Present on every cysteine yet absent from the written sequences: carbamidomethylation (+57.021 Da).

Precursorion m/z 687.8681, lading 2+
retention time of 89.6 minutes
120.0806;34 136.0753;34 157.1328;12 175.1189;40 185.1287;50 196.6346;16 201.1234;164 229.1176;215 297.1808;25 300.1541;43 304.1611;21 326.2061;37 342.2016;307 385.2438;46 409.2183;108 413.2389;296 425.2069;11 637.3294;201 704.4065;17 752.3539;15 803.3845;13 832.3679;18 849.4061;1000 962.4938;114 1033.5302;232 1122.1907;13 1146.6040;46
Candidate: DIIAIPDLN(deam)SFR
Probability: 0.98
Could also be: -
Calculated mass: 1373.7191 Da
Intensity explained: 92%
Bond coverage: 8 of 11
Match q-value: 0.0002
Protein: Glutamine synthetase (SMACR_05987, A0A8S8ZW67)
Location: 65-76
Taxon: Sordaria macrospora
Residues the ladder does not order: D1-I2, L8-N9, S10-F11
Fragment assignments:
- 175.1189: y1
- 409.2183: y3
- 637.3294: y5
- 752.3539: y6
- 849.4061: y7
- 425.2069: y7 2+
- 962.4938: y8
- 1033.5302: y9
- 1146.6040: y10
- 229.1176: b2
- 342.2016: b3
- 413.2389: b4
- 201.1234: a2
- 385.2438: a4
- 157.1328: internal IA-CO
- 185.1287: internal IA
- 120.0806: imm. F

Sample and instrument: The sample was obtained from Sordaria macrospora. The sample: strain: R19027 (wild type); genotype: wild type; genome: PRJNA391581; material: mycelium; time: 7 days; medium: BMM liquid medium; method: trypsin digestion, pH 8. Protease for the digest: trypsin.